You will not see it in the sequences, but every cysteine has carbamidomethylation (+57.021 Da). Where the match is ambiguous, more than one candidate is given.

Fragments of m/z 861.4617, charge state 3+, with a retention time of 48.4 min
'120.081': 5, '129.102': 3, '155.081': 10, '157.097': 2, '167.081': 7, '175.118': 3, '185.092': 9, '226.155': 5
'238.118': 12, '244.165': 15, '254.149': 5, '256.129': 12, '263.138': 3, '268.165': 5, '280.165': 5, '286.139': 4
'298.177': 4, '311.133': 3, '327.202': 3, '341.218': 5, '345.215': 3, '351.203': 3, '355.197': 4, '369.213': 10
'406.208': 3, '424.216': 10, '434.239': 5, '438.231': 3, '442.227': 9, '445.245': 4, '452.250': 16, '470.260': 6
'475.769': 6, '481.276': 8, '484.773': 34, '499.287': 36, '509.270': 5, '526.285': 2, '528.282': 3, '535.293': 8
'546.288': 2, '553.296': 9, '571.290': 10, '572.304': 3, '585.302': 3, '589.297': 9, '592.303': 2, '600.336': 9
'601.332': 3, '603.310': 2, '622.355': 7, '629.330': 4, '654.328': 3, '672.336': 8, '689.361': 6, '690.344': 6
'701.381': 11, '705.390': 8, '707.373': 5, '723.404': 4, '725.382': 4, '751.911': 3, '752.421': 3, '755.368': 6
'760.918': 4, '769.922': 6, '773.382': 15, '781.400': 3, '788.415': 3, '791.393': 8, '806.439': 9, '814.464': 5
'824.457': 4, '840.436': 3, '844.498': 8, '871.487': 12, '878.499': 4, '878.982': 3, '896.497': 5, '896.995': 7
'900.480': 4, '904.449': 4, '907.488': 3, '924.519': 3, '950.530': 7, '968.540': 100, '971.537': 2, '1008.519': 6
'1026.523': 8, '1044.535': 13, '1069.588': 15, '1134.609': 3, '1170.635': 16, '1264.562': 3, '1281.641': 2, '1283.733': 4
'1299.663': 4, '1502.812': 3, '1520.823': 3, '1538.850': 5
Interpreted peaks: 244.165 is y2, 345.215 is y3, 499.287 is y5, 600.336 is y6, 701.381 is y7, 814.464 is y8, 871.487 is y9, 968.540 is y10, 484.773 is y10(2+), 1069.588 is y11, 535.293 is y11(2+), 1170.635 is y12, 1538.850 is y16, 769.922 is y16(2+), 896.497 is y19(2+), 442.227 is b5, 589.297 is b6, 690.344 is b7, 791.393 is b8, 1044.535 is b11, 1299.663 is b14, 129.102 is y1-18, 226.155 is y2-18, 327.202 is y3-18, 481.276 is y5-18, 950.530 is y10-18, 475.769 is y10-18(2+), 1520.823 is y16-18, 760.918 is y16-18(2+), 311.133 is b4-18, 424.216 is b5-18, 571.290 is b6-18, 672.336 is b7-18, 773.382 is b8-18, 1026.523 is b11-18, 1281.641 is b14-18, 155.081 is int. PG, 157.097 is int. GV, 167.081 is int. SP-18, 185.092 is int. SP, 238.118 is int. TPG-18, 254.149 is int. PGV, 256.129 is int. TPG, 268.165 is int. PGL, 280.165 is int. PSL-18, 298.177 is int. PSL, 351.203 is int. PGVP, 355.197 is int. TPGV, 369.213 is int. PSAL, 438.231 is int. PGVPS, 445.245 is int. PSLF, 470.260 is int. PSALT, 509.270 is int. PGVPSA, 546.288 is int. PSLFT, 120.081 is imm F, 896.995 is y19(2+) M+1
Best candidate: GSPSLFTTPGVPSALTTPGLTTPGTPK
Reliability: 99%
Modified residues: none; Elemental formula: C116H188N28O38; Share of listed intensity explained: 74%; Backbone bonds with an ion: 16 of 26; From protein: Dipeptidase 3 (DPEP3, Q9H4B8); Position in protein: 50-76; Species: Homo sapiens; Neutral mass: 2581.363 Da; Residues whose order the peaks leave open: G1-L5, P9-V11, P12-A14, P23-G24, P26-K27

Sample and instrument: The sample material stems from Homo sapiens. MS2 fragmentation method: HCD.